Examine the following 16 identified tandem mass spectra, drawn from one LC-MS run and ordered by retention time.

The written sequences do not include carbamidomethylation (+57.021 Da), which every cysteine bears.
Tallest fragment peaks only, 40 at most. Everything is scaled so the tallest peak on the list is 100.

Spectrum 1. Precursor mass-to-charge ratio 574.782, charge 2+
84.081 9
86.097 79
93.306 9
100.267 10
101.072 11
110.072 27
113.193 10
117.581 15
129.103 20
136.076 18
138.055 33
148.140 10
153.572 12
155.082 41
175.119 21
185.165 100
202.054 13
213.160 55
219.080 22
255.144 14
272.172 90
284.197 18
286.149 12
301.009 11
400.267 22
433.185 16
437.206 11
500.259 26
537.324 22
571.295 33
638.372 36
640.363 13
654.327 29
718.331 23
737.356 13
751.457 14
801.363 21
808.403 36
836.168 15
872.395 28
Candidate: VLAM(+15.99)M(+15.99)ANNPR - 0.99
Fragment ions: [(86.097, "L/I immonium"), (175.119, "y1"), (185.165, "a2"), (213.160, "b2"), (219.080, "int AM(+15.99)"), (255.144, "y2-NH3"), (272.172, "y2"), (284.197, "b3"), (286.149, "y5++"), (433.185, "y7++"), (500.259, "y4"), (571.295, "y5"), (718.331, "y6"), (801.363, "y7-CH4SO")]

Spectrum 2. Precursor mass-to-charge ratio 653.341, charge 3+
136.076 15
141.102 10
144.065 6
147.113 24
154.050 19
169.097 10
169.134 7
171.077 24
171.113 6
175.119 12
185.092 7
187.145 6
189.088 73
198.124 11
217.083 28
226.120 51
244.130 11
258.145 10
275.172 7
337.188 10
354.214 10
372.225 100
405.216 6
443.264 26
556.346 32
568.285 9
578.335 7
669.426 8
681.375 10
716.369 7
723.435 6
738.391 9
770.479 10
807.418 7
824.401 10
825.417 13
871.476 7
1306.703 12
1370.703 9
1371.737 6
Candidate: SEPANREIGSM(+15.99)TILAPQK - 0.90
Fragment ions: [(141.102, "int PA-CO"), (147.113, "y1"), (169.097, "int PA"), (171.113, "int IG"), (189.088, "a2"), (198.124, "int PQ-CO"), (217.083, "b2"), (226.120, "int PQ"), (258.145, "y2-NH3"), (275.172, "y2"), (354.214, "y3-H2O"), (372.225, "y3"), (443.264, "y4"), (556.346, "y5"), (568.285, "int PANRE"), (669.426, "y6"), (681.375, "int PANREI"), (770.479, "y7"), (871.476, "y16++")]

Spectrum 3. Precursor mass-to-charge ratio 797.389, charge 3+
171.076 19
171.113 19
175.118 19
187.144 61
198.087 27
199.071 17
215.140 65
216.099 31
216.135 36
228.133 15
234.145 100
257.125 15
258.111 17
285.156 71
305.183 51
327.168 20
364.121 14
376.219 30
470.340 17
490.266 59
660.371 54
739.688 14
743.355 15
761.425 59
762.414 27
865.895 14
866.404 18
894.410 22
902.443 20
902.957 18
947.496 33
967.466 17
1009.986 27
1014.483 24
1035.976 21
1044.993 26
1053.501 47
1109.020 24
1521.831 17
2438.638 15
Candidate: GVQSSEGQHRETFWTGINAASK - 0.90
Fragment ions: [(171.113, "int GI"), (198.087, "int QS-H2O"), (216.099, "int QS"), (216.135, "y2-H2O"), (228.133, "int VQ"), (234.145, "y2"), (257.125, "int NAA"), (285.156, "b3"), (305.183, "y3"), (376.219, "y4"), (490.266, "y5"), (660.371, "y7"), (761.425, "y8"), (865.895, "b15++"), (866.404, "b15++ isotope"), (894.410, "b16++"), (947.496, "y9"), (1009.986, "y18++"), (1044.993, "y19-NH3++"), (1053.501, "y19++"), (1109.020, "y20-NH3++")]

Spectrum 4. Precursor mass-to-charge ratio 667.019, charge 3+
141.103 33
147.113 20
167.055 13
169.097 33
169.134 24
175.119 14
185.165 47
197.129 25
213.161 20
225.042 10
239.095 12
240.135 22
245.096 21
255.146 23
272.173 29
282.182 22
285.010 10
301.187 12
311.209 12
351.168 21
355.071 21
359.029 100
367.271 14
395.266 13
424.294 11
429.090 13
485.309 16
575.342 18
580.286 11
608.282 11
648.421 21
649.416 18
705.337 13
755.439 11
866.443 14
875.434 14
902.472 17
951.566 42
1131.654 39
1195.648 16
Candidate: VPAAAEQHPM(+15.99)PVAAEVLRP - 0.90
Fragment ions: [(169.134, "a2"), (197.129, "b2"), (240.135, "int PAA"), (255.146, "y2-NH3"), (272.173, "y2"), (755.439, "y7"), (866.443, "y16++"), (951.566, "y9"), (1131.654, "y11-CH4SO"), (1195.648, "y11")]

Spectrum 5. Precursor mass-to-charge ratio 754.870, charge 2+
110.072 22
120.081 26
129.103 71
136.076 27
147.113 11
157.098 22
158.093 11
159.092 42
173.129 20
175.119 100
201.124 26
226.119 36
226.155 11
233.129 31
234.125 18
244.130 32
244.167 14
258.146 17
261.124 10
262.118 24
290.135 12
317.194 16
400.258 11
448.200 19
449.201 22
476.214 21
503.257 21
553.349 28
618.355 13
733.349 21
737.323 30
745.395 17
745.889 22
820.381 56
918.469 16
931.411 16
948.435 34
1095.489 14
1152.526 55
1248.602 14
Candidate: GVSLGFQSTEGEAAR - 0.99
Fragment ions: [(120.081, "F immonium"), (129.103, "a2"), (157.098, "b2"), (158.093, "y1-NH3"), (173.129, "int SL-CO"), (175.119, "y1"), (201.124, "int SL"), (226.119, "b3-H2O"), (244.130, "b3"), (258.146, "int SLG"), (317.194, "y3"), (503.257, "y5"), (733.349, "y7"), (820.381, "y8"), (931.411, "y9-NH3"), (948.435, "y9"), (1152.526, "y11"), (1248.602, "y12-NH3")]

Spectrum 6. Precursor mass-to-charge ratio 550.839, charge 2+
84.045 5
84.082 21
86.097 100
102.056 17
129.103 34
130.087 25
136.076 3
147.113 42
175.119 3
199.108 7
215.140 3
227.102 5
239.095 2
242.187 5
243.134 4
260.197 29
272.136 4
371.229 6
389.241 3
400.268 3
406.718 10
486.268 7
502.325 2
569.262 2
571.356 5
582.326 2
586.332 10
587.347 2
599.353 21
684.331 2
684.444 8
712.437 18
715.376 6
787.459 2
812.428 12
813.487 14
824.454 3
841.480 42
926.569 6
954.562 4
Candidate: KKQVEVEIK - 0.90
Fragment ions: [(84.045, "E-H2O immonium"), (84.082, "K-NH3 immonium"), (86.097, "L/I immonium"), (102.056, "E immonium"), (129.103, "y1-H2O"), (130.087, "y1-NH3"), (147.113, "y1"), (215.140, "int EI-CO"), (242.187, "y2-H2O"), (243.134, "int EI"), (260.197, "y2"), (371.229, "y3-H2O"), (389.241, "y3"), (684.444, "a6"), (712.437, "b6"), (813.487, "a7"), (824.454, "b7-NH3"), (841.480, "b7"), (926.569, "a8"), (954.562, "b8")]

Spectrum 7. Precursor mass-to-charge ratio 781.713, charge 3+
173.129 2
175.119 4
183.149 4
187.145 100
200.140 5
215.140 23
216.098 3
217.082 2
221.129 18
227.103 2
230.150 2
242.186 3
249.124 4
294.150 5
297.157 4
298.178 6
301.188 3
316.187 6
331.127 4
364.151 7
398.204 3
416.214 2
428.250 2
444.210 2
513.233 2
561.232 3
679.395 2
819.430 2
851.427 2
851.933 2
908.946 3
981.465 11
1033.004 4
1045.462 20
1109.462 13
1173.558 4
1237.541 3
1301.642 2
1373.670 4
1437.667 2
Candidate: TITFDTGGISLKPAENM(+15.99)EQM(+15.99)K - 0.90
Fragment ions: [(187.145, "a2"), (215.140, "b2"), (216.098, "int TGG"), (217.082, "int DT"), (221.129, "int TF-CO"), (230.150, "y2-CH4SO"), (242.186, "int LK"), (249.124, "int TF"), (294.150, "y2"), (298.178, "b3-H2O"), (316.187, "b3"), (331.127, "int DTGG"), (364.151, "int TFD"), (1045.462, "y9-CH4SO"), (1109.462, "y9"), (1173.558, "y10-CH4SO"), (1237.541, "y10"), (1373.670, "y12-CH4SO"), (1437.667, "y12")]

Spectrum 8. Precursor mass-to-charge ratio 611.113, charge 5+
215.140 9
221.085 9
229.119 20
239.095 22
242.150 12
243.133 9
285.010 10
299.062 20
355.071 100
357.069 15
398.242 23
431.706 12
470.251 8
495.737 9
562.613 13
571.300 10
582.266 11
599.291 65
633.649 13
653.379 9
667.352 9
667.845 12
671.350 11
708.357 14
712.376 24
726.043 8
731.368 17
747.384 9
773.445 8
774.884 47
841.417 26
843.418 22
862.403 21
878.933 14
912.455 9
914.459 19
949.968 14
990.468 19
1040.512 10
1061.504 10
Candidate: QRNAELEAQLAAAHSEASGLLTASGERDR - 0.90
Fragment ions: [(215.140, "int LT"), (242.150, "int QL"), (243.133, "int EL"), (470.251, "b4"), (562.613, "y16+++"), (571.300, "a5"), (582.266, "b5-NH3"), (599.291, "b5"), (633.649, "y19+++"), (671.350, "y20+++"), (712.376, "b6"), (731.368, "y14++"), (774.884, "y15++"), (841.417, "b7"), (843.418, "y16++"), (878.933, "y17++"), (912.455, "b8"), (914.459, "y18++"), (949.968, "y19++"), (1040.512, "b9")]

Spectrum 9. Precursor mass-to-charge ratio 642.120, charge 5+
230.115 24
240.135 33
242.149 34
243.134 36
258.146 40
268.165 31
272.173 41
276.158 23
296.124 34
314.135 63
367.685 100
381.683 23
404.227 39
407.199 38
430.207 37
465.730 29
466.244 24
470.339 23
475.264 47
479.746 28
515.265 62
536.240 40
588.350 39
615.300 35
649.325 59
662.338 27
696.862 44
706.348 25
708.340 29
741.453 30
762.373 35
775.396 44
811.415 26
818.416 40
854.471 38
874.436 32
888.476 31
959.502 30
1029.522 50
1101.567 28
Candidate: HKEGYFPVAPTDTQQDIRTEMILEMEK - 0.90
Fragment ions: [(258.146, "y2-H2O"), (268.165, "int PVA"), (276.158, "y2"), (296.124, "int PTD-H2O"), (314.135, "int PTD"), (381.683, "b6++"), (407.199, "y3"), (430.207, "b7++"), (479.746, "b8++"), (515.265, "b9++"), (536.240, "y4"), (615.300, "b5"), (649.325, "y5"), (696.862, "y11++"), (762.373, "b6"), (818.416, "y13++"), (1029.522, "b9")]

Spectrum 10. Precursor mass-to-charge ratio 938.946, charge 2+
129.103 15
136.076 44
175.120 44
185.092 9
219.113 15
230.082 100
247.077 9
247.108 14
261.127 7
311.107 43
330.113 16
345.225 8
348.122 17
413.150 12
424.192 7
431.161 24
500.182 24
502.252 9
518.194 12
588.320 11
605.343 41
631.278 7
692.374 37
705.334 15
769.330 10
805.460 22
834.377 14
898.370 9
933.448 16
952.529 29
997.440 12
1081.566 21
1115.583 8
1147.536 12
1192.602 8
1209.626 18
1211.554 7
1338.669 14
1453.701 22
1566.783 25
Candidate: YM(+15.99)LDEQEFLSPYGIR - 0.99
Fragment ions: [(136.076, "Y immonium"), (175.120, "y1"), (185.092, "int SP"), (247.108, "b2-CH4SO"), (261.127, "int M(+15.99)L"), (311.107, "b2"), (345.225, "y3"), (424.192, "b3"), (588.320, "y5-NH3"), (605.343, "y5"), (692.374, "y6"), (805.460, "y7"), (952.529, "y8"), (1081.566, "y9"), (1192.602, "y10-NH3"), (1209.626, "y10"), (1338.669, "y11"), (1453.701, "y12"), (1566.783, "y13")]

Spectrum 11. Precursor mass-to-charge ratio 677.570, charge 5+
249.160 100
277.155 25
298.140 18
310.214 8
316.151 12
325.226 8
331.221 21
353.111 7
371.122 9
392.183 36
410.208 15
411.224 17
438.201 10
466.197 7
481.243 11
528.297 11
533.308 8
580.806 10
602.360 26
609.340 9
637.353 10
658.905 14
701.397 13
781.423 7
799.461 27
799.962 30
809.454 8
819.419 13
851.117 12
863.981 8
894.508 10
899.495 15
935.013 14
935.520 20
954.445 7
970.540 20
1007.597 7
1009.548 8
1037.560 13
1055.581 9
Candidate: YLDLSIKPPSAQMAAAEPVKIVIEPFEDRR - 0.90
Fragment ions: [(249.160, "a2"), (277.155, "b2"), (298.140, "int AEP"), (316.151, "int DLS"), (325.226, "int PVK"), (331.221, "y2"), (392.183, "b3"), (410.208, "y6++"), (481.243, "int PPSAQ"), (533.308, "y13+++"), (580.806, "y9++"), (637.353, "y10++"), (701.397, "y11++"), (799.461, "y13++"), (799.962, "y13++ isotope"), (819.419, "y6"), (851.117, "y23+++"), (863.981, "y14++"), (899.495, "y15++"), (935.013, "y16++"), (935.520, "y16++ isotope"), (970.540, "y17++")]

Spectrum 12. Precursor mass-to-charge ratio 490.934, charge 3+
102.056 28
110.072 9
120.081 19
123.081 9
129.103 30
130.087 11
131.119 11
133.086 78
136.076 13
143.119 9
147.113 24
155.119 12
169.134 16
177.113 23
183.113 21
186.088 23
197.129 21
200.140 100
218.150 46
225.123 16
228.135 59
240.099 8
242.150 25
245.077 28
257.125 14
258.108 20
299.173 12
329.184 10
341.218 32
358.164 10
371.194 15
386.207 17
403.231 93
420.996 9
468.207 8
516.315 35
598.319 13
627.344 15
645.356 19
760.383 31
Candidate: NILQELDEIGQAK - 0.99
Fragment ions: [(102.056, "E immonium"), (129.103, "y1-H2O"), (130.087, "y1-NH3"), (147.113, "y1"), (186.088, "int GQ"), (200.140, "a2"), (218.150, "y2"), (228.135, "b2"), (240.099, "int QE-H2O"), (242.150, "int LQ"), (245.077, "int DE"), (257.125, "int GQA"), (258.108, "int QE"), (299.173, "int IGQ"), (329.184, "y3-NH3"), (341.218, "b3"), (358.164, "int ELD"), (371.194, "int LQE"), (386.207, "y4-NH3"), (403.231, "y4"), (516.315, "y5"), (598.319, "b5"), (627.344, "y6-H2O"), (645.356, "y6"), (760.383, "y7")]

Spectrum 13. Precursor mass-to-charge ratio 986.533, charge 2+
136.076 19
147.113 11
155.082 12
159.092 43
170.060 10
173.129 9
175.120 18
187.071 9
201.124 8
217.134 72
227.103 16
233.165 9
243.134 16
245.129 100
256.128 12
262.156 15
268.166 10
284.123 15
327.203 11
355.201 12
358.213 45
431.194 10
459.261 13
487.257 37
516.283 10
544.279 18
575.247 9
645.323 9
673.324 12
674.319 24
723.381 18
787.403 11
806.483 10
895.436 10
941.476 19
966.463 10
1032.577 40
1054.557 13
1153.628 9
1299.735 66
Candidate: GEPFLEPGLPESFNVLVK - 0.90
Fragment ions: [(147.113, "y1"), (187.071, "b2"), (256.128, "a3"), (268.166, "int PGL"), (284.123, "b3"), (327.203, "int NVL"), (358.213, "int PFL"), (431.194, "b4"), (487.257, "int EPFL"), (516.283, "a5"), (544.279, "b5"), (575.247, "int PESFN"), (645.323, "a6"), (673.324, "b6"), (674.319, "int PESFNV"), (806.483, "y7"), (1032.577, "y9"), (1299.735, "y12")]

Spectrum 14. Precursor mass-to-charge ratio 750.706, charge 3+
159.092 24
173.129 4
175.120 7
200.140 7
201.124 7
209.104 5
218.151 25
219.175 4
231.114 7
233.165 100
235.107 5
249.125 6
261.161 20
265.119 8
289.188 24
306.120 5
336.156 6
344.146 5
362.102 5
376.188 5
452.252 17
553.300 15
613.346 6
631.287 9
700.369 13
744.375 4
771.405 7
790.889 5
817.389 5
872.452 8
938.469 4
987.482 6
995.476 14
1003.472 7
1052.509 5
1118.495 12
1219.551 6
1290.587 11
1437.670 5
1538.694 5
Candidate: FLDDMLRVSWDTAFTYAAK - 0.99
Fragment ions: [(159.092, "W immonium"), (200.140, "y2-H2O"), (201.124, "y2-NH3"), (218.151, "y2"), (231.114, "int FT-H2O"), (233.165, "a2"), (235.107, "int YA"), (249.125, "int FT"), (261.161, "b2"), (265.119, "int TY"), (289.188, "y3"), (336.156, "int TYA"), (344.146, "int LDD"), (362.102, "int DDM"), (376.188, "b3"), (452.252, "y4"), (553.300, "y5"), (700.369, "y6"), (771.405, "y7"), (872.452, "y8"), (987.482, "y9"), (995.476, "y17++"), (1052.509, "b18++")]

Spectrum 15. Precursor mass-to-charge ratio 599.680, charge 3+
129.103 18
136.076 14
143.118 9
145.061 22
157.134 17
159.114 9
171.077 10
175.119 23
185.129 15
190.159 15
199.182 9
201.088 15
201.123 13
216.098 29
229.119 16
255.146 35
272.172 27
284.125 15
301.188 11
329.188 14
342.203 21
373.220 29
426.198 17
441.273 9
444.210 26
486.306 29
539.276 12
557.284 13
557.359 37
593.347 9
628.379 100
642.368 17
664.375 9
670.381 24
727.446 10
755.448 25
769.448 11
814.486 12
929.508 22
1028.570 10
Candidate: SGAIDLIVVDSVAALTPR - 0.90
Fragment ions: [(145.061, "b2"), (157.134, "int AI-CO"), (175.119, "y1"), (185.129, "int AI"), (201.123, "int ID-CO"), (216.098, "b3"), (229.119, "int ID"), (255.146, "y2-NH3"), (272.172, "y2"), (342.203, "int IDL"), (373.220, "y3"), (426.198, "b5-H2O"), (441.273, "int DLIV"), (444.210, "b5"), (486.306, "y4"), (628.379, "y6"), (670.381, "b7"), (727.446, "y7"), (769.448, "b8"), (814.486, "y8"), (929.508, "y9"), (1028.570, "y10")]

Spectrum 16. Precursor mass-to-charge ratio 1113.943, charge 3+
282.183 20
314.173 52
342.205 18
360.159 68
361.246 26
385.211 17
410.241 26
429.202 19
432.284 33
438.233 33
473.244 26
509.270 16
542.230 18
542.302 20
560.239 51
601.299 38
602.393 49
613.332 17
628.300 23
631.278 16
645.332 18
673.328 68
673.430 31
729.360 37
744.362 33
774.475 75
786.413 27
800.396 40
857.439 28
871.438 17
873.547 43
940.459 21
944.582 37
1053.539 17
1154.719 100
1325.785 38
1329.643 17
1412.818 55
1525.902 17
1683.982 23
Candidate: AEIMDLIAPSGPVYQAGTLSGNPLAVTAGLATLK - 0.99
Fragment ions: [(282.183, "int IAP"), (314.173, "b3"), (342.205, "int DLI"), (360.159, "int IMD"), (361.246, "y3"), (432.284, "y4"), (473.244, "int IMDL"), (542.230, "b5-H2O"), (560.239, "b5"), (601.299, "int PSGPVY"), (602.393, "y6"), (645.332, "a6"), (673.328, "b6"), (673.430, "y7"), (774.475, "y8"), (786.413, "b7"), (873.547, "y9"), (944.582, "y10"), (1154.719, "y12"), (1325.785, "y14"), (1412.818, "y15"), (1525.902, "y16"), (1683.982, "y18")]

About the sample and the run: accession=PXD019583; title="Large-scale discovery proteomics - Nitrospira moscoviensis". Source species: Nitrospira moscoviensis. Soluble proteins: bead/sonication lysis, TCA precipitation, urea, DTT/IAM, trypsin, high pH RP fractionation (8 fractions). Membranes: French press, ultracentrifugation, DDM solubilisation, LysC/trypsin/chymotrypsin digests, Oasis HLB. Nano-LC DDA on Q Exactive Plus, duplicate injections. The sample: strain: M-1; genome: NZ_CP011801.1; material: cells; medium: NOB mineral salts medium with nitrite; setting: membrane bioreactor, steady state; extract: membrane protein fraction (DDM solubilised). Proteins were subjected to digestion with trypsin.